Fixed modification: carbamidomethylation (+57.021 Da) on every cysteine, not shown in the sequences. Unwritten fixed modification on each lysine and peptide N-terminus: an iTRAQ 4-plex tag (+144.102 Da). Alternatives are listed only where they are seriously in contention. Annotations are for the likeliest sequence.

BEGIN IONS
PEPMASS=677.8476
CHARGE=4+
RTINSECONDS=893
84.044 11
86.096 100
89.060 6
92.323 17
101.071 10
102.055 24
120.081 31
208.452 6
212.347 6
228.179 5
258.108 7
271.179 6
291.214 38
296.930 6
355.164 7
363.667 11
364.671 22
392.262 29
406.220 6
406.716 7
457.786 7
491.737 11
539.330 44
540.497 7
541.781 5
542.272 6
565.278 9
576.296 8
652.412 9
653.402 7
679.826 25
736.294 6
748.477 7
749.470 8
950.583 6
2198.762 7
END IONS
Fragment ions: y1 (291.214) | y2 (392.262) | y3 (539.330) | y4 (652.412) | b8^2 (491.737) | b9^2 (565.278) | int. EQ (258.108) | imm E-H2O (84.044) | imm L/I (86.096) | imm Q (101.071) | imm E (102.055) | imm F (120.081)
Best candidate: LHDVNSDGFLDEQELEALFTK
Assignment confidence: 0.90
Other contenders: -
Chemical formula: C115[13C]6H186N28[15N]2O40 | Calculated mass: 2707.3585 Da | Cleavages seen: 6 of 20 | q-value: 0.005 | Precursor neutral mass: 2707.361 Da

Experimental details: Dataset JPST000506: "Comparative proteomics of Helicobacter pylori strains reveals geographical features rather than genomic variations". Recorded for this sample: organism: Helicobacter pylori. Digested with trypsin.